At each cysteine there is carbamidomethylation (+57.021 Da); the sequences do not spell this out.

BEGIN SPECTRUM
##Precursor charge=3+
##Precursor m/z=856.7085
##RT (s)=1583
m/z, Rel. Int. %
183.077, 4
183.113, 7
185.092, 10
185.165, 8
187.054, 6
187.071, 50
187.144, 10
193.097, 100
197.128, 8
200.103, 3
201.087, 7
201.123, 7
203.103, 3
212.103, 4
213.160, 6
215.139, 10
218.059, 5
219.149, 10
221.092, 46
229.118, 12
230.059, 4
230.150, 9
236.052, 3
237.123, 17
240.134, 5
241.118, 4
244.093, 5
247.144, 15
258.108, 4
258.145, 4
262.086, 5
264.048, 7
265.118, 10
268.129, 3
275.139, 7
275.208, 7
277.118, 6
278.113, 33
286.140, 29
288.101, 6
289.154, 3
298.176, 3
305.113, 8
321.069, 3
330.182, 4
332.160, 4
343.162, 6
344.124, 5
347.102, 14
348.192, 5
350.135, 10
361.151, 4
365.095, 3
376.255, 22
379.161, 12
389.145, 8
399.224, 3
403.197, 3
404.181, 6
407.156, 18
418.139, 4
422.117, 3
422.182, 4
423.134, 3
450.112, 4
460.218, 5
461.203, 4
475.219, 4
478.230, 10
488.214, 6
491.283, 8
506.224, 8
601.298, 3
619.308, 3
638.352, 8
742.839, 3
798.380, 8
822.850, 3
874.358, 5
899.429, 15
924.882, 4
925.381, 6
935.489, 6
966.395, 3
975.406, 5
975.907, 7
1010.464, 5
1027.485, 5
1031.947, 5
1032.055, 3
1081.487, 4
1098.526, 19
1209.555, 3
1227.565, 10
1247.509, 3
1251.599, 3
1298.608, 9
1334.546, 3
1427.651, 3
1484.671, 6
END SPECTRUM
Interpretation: YGEVLTTCCGEAEAQTCFDTKK, 0.99
Molecular formula: C106H166N28O40S3
Precursor mass error: +2.3 ppm
Explained intensity: 41%
Bond coverage: 15 of 21
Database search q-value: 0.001
Measured neutral mass: 2567.104 Da
Peak assignments:
a2	193.097
b2	221.092
int(GEA)	258.108
int(GEV-H2O)	268.129
y2	275.208
int(GEV)	286.140
int(CGE)	347.102
b3	350.135
y3	376.255
int(GEVL)	399.224
int(CGEA)	418.139
int(TCC)	422.117
int(CFD)	423.134
y4	491.283
y5	638.352
y13++	742.839
y6	798.380
y14++	822.850
y7	899.429
y8-NH3	1010.464
y8	1027.485
y9	1098.526
y10-H2O	1209.555
y10	1227.565
y11	1298.608
y12	1427.651
y13	1484.671

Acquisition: Sample conditions: organism: Vibrio anguillarum. Proteolytic enzyme: trypsin. For these measurements the instrument was Q Exactive and fragmentation was done by HCD.